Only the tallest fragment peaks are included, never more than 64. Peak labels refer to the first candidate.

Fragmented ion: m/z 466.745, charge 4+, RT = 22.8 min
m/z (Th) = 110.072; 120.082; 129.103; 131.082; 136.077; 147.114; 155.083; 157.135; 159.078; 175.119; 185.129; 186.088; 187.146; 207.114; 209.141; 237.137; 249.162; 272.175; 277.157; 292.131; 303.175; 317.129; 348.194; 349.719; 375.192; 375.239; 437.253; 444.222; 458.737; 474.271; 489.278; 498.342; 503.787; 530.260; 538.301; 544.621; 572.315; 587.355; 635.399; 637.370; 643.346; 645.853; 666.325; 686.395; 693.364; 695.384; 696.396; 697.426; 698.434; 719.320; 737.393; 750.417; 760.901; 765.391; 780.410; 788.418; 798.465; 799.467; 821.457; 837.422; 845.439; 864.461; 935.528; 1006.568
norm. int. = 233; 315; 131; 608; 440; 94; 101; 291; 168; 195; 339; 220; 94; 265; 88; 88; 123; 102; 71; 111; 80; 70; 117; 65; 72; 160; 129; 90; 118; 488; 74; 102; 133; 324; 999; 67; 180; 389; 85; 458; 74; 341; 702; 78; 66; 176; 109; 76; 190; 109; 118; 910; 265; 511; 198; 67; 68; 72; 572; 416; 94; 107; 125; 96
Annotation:
y1: 175.119
y2: 272.175
y4: 498.342
y5: 635.399
y6: 798.465
y7: 935.528
y8: 1006.568
y8^2: 503.787
y9^2: 572.315
y10^2: 645.853
y11^2: 695.384
y12^2: 760.901
b2: 159.078
a2: 131.082
int GQM: 317.129
imm. H: 110.072
imm. F: 120.082
imm. Y: 136.077
Candidate: SAGQMVFHAHYHLIPR, 0.99
Chemical formula: C85H126N26O20S
Share of listed intensity explained: 27%
Bond coverage: 12 of 15
Source protein: HIT family protein (C3Y92_00745, A0A4P6HHL8)
Residues: 92-107
Precursor neutral mass: 1862.951 Da

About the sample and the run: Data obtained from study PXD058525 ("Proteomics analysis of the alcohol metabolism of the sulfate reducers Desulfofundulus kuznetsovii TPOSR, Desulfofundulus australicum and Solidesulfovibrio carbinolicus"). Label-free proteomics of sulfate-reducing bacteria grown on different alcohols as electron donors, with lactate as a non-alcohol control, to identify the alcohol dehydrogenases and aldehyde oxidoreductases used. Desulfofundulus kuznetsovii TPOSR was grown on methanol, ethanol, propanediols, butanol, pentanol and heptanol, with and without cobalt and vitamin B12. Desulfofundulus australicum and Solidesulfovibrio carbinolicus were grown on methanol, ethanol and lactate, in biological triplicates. The sample: material: cells; genotype: wild type; treatment: electron donor: methanol; dose: 20 mM; medium: sulfate basal medium with cobalt and vitamin B12; time: mid-exponential phase. The protease used was trypsin. Mass spectrometer Orbitrap Exploris 480, fragmentation HCD.